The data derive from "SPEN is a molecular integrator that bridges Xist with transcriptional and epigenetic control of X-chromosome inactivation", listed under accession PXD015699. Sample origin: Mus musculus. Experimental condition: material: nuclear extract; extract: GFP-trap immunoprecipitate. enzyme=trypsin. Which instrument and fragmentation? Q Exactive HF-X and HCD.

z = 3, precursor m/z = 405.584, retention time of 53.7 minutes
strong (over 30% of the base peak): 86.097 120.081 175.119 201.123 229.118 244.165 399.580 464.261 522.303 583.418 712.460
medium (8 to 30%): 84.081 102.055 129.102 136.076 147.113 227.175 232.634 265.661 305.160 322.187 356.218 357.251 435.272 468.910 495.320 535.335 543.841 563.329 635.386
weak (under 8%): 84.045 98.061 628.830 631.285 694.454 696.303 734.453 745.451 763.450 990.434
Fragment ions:
175.12 → y1
322.19 → y2
435.27 → y3
522.30 → y4
635.39 → y5
734.45 → y6
495.32 → y8++
543.84 → y9++
305.16 → y2-NH3
535.34 → y9-NH3++
464.26 → b4-NH3
232.63 → b4-NH3++
563.33 → b5-NH3
763.45 → b7-NH3
399.58 → prec-H2O+++
201.12 → internal LS
84.05 → immonium Q-NH3
86.10 → immonium L/I
120.08 → immonium F
Match: QPVRVLSLFR (high)
Chemical formula: C56H95N17O13; Matched intensity: 59%; Backbone bonds with an ion: 8 of 9; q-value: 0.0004; Source protein: DNA (cytosine-5)-methyltransferase 3-like (Dnmt3l, Q9CWR8); Species: Mus musculus